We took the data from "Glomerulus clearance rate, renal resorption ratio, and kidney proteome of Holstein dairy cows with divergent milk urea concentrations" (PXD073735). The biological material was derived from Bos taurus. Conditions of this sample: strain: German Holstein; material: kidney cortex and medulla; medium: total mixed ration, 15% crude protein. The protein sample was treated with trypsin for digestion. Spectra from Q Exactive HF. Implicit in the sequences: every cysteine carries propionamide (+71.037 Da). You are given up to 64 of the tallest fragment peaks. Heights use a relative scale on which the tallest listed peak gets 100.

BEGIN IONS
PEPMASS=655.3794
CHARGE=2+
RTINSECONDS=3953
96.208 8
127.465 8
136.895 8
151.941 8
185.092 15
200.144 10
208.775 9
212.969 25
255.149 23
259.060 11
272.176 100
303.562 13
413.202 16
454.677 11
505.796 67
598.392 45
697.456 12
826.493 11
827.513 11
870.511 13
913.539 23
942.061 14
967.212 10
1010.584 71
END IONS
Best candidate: WIPSEVPLAGIK 90%
PTMs: none
Molecular formula: C63H100N14O16
Matched intensity: 66%
Backbone bonds with an ion: 5 of 11
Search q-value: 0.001
From protein: Peroxisomal membrane protein 2 (PXMP2, Q2KIY1)
Location: 98-109
Organism: Bos taurus
Precursor neutral mass: 1308.744 Da
Stretches of unproven order: W1-I2, P7-K12
Peak annotations: y6+ (598.392), y7+ +V (697.456), y8+ +E (826.493), y9+ +S (913.539), y10+ +P (1010.584), y10++ (505.796), a2+ (272.176), int(PS) (185.092), int(PSEV) (413.202)